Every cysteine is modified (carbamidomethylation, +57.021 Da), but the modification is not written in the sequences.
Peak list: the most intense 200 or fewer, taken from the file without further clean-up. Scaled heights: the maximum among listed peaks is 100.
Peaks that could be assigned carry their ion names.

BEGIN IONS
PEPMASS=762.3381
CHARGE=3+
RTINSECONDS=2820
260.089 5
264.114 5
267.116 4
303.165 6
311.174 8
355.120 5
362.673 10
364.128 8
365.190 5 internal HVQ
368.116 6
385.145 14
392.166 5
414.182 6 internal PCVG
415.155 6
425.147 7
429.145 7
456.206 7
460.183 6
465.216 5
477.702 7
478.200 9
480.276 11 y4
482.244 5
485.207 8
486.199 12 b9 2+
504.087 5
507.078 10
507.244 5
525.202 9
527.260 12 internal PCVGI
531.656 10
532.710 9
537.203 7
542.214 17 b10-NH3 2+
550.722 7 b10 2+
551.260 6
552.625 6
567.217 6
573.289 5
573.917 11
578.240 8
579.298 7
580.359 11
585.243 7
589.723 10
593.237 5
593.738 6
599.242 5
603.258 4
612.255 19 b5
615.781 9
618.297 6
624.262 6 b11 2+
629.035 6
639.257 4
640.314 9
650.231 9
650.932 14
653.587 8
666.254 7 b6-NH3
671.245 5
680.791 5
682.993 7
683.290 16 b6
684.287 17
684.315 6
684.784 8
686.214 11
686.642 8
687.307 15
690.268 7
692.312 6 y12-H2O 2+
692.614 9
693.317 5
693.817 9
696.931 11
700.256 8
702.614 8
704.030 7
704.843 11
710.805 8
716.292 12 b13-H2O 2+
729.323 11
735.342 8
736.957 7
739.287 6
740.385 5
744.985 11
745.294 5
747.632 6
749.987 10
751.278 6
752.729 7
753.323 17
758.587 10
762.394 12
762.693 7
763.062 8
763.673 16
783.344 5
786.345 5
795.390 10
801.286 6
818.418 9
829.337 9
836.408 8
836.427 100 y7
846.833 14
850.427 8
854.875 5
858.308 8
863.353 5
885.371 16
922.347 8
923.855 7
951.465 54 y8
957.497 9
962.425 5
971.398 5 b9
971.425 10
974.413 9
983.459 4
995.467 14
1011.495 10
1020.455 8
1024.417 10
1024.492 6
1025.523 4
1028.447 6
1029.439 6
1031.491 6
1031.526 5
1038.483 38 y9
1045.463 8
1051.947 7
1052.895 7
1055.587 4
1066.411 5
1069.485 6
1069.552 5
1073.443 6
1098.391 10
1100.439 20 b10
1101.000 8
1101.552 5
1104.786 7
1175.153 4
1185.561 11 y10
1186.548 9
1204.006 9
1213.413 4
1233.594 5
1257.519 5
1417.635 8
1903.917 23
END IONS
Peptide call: SCHVQASNSEFSDPCVGIYK [0.90]
PTMs: only the fixed ones | Molecular formula: C96H145N27O34S2 | Calculated mass: 2283.9889 Da | Explained intensity: 26% | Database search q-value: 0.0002

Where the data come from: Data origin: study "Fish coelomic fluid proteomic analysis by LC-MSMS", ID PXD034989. Digestion: trypsin. The experiment used timsTOF Pro as its mass spectrometer.